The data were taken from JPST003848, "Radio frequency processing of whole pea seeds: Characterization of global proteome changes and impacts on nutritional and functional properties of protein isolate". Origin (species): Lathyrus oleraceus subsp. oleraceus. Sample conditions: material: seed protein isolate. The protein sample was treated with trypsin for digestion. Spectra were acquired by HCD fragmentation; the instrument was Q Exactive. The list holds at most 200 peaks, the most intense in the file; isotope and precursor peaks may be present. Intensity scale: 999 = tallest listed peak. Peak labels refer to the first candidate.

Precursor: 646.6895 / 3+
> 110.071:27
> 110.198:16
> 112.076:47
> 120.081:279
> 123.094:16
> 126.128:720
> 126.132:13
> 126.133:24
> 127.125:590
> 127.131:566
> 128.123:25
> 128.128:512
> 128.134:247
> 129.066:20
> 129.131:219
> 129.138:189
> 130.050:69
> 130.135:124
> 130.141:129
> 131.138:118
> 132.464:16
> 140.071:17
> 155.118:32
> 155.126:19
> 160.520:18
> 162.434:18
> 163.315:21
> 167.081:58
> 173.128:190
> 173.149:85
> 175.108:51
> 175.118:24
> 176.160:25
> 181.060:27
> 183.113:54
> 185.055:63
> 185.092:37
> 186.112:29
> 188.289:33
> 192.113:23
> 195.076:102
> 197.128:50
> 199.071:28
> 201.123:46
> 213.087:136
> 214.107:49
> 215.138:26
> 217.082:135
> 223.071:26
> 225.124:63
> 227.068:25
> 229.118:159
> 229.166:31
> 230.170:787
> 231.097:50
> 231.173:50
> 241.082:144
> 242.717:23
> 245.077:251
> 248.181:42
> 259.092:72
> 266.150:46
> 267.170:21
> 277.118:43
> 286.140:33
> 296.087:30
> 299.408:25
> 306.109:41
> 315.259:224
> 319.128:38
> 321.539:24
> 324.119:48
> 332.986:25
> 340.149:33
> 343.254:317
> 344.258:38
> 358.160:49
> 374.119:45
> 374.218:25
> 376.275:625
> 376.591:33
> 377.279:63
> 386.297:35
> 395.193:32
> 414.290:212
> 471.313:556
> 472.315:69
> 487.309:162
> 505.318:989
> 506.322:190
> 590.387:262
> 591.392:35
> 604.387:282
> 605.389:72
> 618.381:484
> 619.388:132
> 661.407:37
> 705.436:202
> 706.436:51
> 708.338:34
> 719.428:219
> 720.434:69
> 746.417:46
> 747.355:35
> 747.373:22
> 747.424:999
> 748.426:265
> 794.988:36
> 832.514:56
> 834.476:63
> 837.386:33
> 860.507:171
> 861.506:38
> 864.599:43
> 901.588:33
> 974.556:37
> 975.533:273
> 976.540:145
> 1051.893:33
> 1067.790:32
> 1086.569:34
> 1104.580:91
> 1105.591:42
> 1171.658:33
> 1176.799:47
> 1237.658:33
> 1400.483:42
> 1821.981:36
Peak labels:
* 376.275 = y1 +K(tmt)
* 505.318 = y2 +E
* 604.387 = y3 +V
* 705.436 = y4 +T
* 834.476 = y5 +E
* 343.254 = b1 +(tmt)-I
* 414.290 = b2 +A
* 471.313 = b3 +G
* 618.381 = b4 +F
* 747.424 = b5 +E
* 860.507 = b6 +L
* 975.533 = b7 +D
* 1104.580 = b8 +E
* 487.309 = y2-H2O
* 1086.569 = b8-H2O
* 315.259 = a1
* 386.297 = a2
* 590.387 = a4
* 719.428 = a5
* 832.514 = a6
* 129.066 = int AG
* 173.128 = int TV-CO
* 183.113 = int TV-H2O
* 201.123 = int TV
* 213.087 = int ET-H2O
* 217.082 = int DE-CO
* 227.068 = int DE-H2O
* 229.118 = int LD
* 231.097 = int ET
* 241.082 = int EE-H2O
* 245.077 = int DE
* 259.092 = int EE
* 277.118 = int FE
* 340.149 = int ELD-H2O
* 358.160 = int ELD
* 374.119 = int DEE
* 120.081 = imm. F
* 230.170 = whole tag
* 126.128 = reporter ion
* 126.132 = reporter ion
* 126.133 = reporter ion
* 127.125 = reporter ion
* 127.131 = reporter ion
* 128.123 = reporter ion
* 128.128 = reporter ion
* 128.134 = reporter ion
* 129.131 = reporter ion
* 129.138 = reporter ion
* 130.135 = reporter ion
* 130.141 = reporter ion
* 131.138 = reporter ion
* 231.173 = whole tag 13C
* 344.258 = b1 13C
* 377.279 = y1 13C
* 472.315 = b3 13C
* 506.322 = y2 13C
* 591.392 = a4 13C
* 605.389 = y3 13C
* 619.388 = b4 13C
* 706.436 = y4 13C
* 720.434 = a5 13C
* 748.426 = b5 13C
* 861.506 = b6 13C
* 976.540 = b7 13C
* 1105.591 = b8 13C
Call: (tmt)-IAGFELDEETVEK(tmt) (99%)
Molecular formula: C81[13C]8H142N16[15N]2O29
Monoisotopic mass: 1937.0399 Da
Error: +3.5 ppm
Matched intensity: 86%
Bond coverage: 12 of 12
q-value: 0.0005
From protein: Protein ROOT HAIR DEFECTIVE 3 homolog (KIW84_014648, A0A9D5GZD3)
Species: Pisum sativum
Neutral mass: 1937.047 Da
Residues whose order the peaks leave open: none